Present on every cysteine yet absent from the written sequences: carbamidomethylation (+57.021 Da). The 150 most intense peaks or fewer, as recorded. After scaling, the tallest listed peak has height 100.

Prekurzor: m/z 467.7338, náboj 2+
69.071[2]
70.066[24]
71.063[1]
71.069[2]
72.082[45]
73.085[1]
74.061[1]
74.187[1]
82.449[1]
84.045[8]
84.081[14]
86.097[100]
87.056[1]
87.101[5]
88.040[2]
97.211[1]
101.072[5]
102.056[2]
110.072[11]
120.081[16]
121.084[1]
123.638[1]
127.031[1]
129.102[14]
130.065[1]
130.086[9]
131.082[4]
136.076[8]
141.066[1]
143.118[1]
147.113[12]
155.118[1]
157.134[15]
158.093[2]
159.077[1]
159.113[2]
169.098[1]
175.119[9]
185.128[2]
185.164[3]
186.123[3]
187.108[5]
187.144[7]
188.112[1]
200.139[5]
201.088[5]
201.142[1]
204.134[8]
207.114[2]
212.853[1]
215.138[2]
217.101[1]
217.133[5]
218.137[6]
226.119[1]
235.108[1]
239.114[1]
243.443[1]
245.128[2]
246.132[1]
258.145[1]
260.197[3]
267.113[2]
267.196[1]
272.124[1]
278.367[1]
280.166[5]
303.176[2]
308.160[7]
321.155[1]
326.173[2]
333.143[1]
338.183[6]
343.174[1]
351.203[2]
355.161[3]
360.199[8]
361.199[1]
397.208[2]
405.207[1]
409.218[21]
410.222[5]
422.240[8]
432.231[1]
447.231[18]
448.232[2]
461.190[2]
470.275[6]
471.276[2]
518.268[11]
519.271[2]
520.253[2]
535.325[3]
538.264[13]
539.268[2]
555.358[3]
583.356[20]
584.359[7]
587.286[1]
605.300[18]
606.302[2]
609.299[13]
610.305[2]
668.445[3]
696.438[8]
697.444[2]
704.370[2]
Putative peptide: (-17.03)-QTLAEAYR
P(correct): 98%
Molecular formula: C41H63N11O14
Theoretical neutral mass: 933.4556 Da
Matched intensity: 35%
Taxon: Helicobacter pylori
Order not fixed by the main ion series: Q1-L3
Peak annotations:
ion	m/z
T immonium	74.06
a1	84.05
L/I immonium	86.10
L/I immonium M+1	87.10
Q immonium	101.07
E immonium	102.06
Y immonium	136.08
y1-17	158.09
y1	175.12
int(AEA)	272.12
b3-18	308.16
y2-17	321.16
b3	326.17
y2	338.18
b4	397.21
y3	409.22
y3 M+1	410.22
y4-18	520.25
y4	538.26
y4 M+1	539.27
y5	609.30
y5 M+1	610.31
y6-18	704.37
Looks chimeric with: REALLIVSASGGAR (3+, m/z 467.27): y3 303.18, y4 360.20, y5 447.23, b4 470.28, y6 518.27, b5 583.36, y7 605.30, b6 696.44

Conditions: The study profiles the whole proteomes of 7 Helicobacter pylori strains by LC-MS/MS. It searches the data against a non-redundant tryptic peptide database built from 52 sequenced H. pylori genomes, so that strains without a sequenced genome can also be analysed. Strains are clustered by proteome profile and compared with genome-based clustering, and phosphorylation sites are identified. The sample: organism: Helicobacter pylori. Proteins were cut into peptides with trypsin.